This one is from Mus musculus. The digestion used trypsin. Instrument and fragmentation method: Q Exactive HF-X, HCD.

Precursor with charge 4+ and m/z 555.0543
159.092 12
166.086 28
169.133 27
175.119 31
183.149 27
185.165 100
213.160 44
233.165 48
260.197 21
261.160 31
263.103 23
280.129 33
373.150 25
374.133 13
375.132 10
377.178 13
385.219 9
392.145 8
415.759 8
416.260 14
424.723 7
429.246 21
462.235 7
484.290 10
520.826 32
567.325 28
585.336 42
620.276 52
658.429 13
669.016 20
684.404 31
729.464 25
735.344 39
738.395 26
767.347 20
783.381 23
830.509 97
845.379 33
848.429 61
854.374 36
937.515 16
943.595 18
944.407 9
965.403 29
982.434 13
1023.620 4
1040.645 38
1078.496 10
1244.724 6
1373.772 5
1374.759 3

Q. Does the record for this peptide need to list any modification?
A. Modifications to report: none.

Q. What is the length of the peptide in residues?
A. 19 residues.

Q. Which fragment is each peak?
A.
y2 +IK	260.20
y5 +LRE	658.43
y6 +A	729.46
y7 +T	830.51
y7++	415.76
y8 +I	943.60
y9 +P	1040.65
y9++	520.83
y11 +GF	1244.72
y12 +E	1373.77
y16++	937.52
y17+++ +M	669.02
b2 +VL	213.16
y9-NH3	1023.62
a2	185.17
internal MEN	375.13
internal KEGF	462.24

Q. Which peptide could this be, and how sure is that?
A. VLMENEKEGFPITALREIK
Confidence: 99%

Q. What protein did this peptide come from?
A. Cyclin-dependent kinase 9 (Cdk9, Q99J95), residues 50 to 68.

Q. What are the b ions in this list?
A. b2.

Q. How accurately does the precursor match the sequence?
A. +0.3 ppm, based on a calculated m/z of 555.0541.

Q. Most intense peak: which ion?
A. m/z: 185.165 | Ion: a2 | Description: the first 2 residues (VL), charge 1+, minus CO